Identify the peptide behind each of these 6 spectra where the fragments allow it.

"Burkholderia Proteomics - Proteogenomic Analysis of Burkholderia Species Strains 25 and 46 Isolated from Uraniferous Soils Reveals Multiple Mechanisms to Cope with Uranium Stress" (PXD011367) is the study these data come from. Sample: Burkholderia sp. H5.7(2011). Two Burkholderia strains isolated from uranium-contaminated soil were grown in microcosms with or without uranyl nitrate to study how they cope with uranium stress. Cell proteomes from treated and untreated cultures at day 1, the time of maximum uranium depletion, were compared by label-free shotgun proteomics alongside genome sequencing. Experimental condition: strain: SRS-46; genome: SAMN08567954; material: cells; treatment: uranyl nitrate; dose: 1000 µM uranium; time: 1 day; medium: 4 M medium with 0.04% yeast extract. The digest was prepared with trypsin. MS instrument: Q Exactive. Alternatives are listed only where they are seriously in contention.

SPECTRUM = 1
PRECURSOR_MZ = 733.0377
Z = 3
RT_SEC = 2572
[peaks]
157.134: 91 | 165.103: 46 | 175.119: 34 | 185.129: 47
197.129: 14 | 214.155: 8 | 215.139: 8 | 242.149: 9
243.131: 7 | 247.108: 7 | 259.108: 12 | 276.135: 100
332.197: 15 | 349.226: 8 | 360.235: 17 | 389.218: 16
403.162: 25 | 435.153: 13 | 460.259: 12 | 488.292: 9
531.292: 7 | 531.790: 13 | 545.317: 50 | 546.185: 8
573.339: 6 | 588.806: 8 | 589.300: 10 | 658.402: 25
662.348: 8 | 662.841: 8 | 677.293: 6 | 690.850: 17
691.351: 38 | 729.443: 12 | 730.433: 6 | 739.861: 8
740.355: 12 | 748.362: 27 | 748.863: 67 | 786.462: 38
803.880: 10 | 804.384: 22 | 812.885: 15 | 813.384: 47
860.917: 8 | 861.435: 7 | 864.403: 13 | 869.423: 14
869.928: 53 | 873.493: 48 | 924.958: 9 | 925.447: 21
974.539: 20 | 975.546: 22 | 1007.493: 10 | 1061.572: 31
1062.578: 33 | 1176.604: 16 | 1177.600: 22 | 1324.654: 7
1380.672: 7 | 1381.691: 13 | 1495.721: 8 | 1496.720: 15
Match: no reliable match
Some peaks fit a peptide that may have been co-isolated: AIFQLENGFDSTSGALGQGKR/3 at m/z 732.70, with y1 175.119, b2 185.129, b3 332.197, y3 360.235, b4 460.259, y4 488.292, y5 545.317, b5 573.339, y6 658.402, y8 786.462, y9 873.493, y10 974.539, y11 1061.572, y12 1176.604

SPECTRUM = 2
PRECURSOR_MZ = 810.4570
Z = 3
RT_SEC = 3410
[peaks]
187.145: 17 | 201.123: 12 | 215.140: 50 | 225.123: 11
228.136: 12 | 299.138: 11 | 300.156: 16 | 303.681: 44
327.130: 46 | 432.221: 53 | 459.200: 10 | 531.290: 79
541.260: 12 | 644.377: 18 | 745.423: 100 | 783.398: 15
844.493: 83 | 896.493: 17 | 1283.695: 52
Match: none found

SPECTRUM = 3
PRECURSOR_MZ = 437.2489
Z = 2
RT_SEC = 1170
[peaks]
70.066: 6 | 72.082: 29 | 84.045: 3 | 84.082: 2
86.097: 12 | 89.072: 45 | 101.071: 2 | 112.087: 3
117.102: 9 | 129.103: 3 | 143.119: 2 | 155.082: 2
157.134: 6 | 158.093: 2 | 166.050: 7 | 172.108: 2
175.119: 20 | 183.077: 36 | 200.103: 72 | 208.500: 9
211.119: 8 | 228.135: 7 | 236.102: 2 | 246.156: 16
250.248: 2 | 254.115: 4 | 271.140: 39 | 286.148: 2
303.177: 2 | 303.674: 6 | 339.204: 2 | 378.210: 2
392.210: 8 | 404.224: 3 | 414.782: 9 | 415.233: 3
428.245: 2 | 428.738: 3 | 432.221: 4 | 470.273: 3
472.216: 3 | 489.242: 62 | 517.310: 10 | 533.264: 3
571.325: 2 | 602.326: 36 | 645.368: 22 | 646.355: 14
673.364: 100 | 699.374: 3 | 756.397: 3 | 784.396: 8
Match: RAIETAGR
Posterior probability: 0.85
Runners-up: anything else 0.15
Explained peaks:
y1: 175.119
y6: 646.355
Imm-L/I: 86.097
b2-NH3: 211.119
y4: 404.224
b4: 470.273
b7: 699.374
y5: 533.264
precursor-NH3 2+: 428.738
Imm-E-H2O: 84.045
Imm-R-NH3: 112.087
y3: 303.177
b5: 571.325
y3-NH3: 286.148
y1-NH3: 158.093
precursor-H2O 2+: 428.245

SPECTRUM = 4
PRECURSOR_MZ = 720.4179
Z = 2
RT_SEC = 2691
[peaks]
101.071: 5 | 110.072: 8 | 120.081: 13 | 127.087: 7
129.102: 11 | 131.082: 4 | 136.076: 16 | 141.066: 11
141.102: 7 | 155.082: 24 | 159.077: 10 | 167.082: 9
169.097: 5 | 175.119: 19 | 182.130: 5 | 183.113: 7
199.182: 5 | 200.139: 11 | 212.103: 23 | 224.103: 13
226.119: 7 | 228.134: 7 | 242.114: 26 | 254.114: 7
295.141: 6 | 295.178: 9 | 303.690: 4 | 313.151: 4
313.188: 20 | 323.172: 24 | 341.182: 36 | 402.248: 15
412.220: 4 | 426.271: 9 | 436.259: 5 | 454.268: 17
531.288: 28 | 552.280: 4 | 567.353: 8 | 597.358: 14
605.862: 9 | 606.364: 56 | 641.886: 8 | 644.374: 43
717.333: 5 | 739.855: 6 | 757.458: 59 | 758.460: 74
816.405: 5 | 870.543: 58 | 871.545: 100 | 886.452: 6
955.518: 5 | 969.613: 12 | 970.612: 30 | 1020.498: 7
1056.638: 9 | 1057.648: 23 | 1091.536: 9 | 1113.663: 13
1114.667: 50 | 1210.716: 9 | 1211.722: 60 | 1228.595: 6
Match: none found

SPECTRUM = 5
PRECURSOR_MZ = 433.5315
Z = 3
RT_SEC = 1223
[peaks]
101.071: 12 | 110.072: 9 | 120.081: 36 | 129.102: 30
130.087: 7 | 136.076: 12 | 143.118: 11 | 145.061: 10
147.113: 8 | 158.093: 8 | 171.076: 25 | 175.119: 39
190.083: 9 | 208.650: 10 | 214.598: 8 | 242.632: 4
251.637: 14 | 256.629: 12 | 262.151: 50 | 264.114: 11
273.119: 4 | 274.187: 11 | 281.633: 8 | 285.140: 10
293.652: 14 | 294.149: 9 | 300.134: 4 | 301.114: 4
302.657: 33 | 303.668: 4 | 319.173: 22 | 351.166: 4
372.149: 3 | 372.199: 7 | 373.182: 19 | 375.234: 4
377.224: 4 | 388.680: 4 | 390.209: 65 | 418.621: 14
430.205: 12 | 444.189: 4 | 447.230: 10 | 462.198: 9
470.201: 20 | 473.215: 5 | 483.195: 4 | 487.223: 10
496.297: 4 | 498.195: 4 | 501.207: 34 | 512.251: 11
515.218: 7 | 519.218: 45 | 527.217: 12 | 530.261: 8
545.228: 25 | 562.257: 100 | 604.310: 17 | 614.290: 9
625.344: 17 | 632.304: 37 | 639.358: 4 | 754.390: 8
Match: no peptide assigned

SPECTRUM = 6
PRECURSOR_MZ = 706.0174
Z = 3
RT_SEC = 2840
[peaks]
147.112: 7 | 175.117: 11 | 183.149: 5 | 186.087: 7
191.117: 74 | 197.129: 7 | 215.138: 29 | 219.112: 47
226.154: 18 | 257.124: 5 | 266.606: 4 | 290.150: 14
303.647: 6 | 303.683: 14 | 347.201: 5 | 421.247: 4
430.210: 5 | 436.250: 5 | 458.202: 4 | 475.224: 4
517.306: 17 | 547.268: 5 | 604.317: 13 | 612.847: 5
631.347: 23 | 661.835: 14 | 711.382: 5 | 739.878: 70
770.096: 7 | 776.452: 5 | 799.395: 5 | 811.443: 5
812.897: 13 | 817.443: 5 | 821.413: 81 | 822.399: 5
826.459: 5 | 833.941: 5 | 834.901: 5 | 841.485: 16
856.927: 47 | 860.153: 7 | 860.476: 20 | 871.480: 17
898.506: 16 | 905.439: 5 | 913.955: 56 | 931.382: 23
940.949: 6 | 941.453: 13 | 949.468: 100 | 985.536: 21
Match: not identified